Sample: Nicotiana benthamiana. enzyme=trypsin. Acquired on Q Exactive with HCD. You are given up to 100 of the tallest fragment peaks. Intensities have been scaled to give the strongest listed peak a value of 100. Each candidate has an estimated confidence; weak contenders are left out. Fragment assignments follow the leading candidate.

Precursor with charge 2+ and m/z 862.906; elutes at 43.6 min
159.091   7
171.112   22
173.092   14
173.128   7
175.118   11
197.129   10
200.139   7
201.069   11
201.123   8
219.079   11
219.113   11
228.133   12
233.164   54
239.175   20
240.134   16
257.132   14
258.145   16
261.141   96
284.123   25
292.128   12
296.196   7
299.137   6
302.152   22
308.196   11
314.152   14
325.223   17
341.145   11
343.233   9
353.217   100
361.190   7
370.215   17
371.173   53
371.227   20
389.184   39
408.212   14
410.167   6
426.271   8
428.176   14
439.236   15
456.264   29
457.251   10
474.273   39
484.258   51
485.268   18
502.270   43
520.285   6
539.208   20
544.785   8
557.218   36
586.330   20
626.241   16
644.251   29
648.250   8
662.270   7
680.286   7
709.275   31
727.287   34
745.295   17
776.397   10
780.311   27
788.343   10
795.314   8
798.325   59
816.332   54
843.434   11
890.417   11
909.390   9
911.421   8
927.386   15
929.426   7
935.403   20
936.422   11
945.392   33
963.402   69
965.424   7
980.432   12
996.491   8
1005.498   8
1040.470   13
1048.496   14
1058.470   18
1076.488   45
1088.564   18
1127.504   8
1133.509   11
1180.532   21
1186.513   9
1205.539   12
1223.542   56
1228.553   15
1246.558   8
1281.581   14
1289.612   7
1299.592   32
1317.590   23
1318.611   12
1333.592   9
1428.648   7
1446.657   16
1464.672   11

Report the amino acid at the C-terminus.
E (glutamate).

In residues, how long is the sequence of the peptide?
17 residues.

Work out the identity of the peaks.
- 261.141: y2
- 408.212: y3
- 1223.542: y12
- 171.112: b2
- 302.152: b3
- 389.184: b4
- 502.270: b5
- 929.426: b10
- 1058.470: b11
- 1246.558: b13
- 1317.590: b14
- 1464.672: b15
- 1205.539: y12-18
- 1318.611: y13-18
- 371.173: b4-18
- 484.258: b5-18
- 911.421: b10-18
- 1040.470: b11-18
- 1127.504: b12-18
- 1228.553: b13-18
- 1299.592: b14-18
- 1446.657: b15-18
- 361.190: a4
- 474.273: a5
- 284.123: int. PAD
- 341.145: int. PADG
- 428.176: int. PADGS
- 557.218: int. PADGSE

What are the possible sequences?
1. GLMSLPADGSESTAFIE	very strong

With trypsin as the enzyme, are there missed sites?
There are none.

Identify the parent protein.
Carbonic anhydrase, chloroplastic (P27141, Nicotiana tabacum), residues 220 to 236 (other genes whose proteins hold it: 6).

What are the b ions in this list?
b2, b3, b4, b5, b10, b11, b13, b14 and b15.